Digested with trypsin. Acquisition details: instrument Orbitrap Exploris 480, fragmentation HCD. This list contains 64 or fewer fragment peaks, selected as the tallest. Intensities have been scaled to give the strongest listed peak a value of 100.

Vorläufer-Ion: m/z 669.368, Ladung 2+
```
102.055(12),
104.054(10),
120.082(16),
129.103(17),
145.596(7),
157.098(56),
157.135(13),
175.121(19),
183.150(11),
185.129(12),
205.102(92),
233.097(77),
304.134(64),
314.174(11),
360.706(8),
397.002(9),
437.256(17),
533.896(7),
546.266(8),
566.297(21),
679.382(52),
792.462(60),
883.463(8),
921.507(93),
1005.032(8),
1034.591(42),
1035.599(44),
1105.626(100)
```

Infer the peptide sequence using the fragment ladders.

Neutral precursor mass: 1336.721 Da, from m/z 669.368 at charge 2+.

Reading the y ions from the C-terminus, with water plus a proton (19.018) as the start:
y1 175.121: +156.103 = R
y3 437.256: +262.135 = a gap (could be V + Y, in either order)
y4 566.297: +129.041 = E
y5 679.382: +113.085 = L/I
y6 792.462: +113.080 = L/I
y7 921.507: +129.045 = E
y8 1034.591: +113.084 = L/I
y9 1105.626: +71.035 = A
End of the y ladder to MH+: 232.10 = a gap (could be M + T, in either order)

The b ladder begins at 1.007 (a proton) and is read from the N-terminus:
b2 233.097: +232.090 = a gap (could be M + T, in either order)
b3 304.134: +71.037 = A
b5 546.266: +242.132 = a gap (could be E + L/I, or K + N, in either order)

Combined: <232.090>ALELLE<262.135>R. These steps give only the mass of each gap. Read L as L or I.

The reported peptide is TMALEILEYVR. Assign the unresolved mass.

TM accounts for the 232.090 gap (calc. 232.088).
YV accounts for the 262.135 gap (calc. 262.132).
Peptide mass: 1336.706 Da (calculated).

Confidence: 0.99
Peak identities:
102.055,imm(E)
104.054,imm(M)
157.135,int AL-CO
175.121,y1
185.129,int AL
205.102,a2
233.097,b2
304.134,b3
314.174,int ALE
437.256,y3
546.266,b5
566.297,y4
679.382,y5
792.462,y6
883.463,b8-H2O
921.507,y7
1034.591,y8
1035.599,y8 13C
1105.626,y9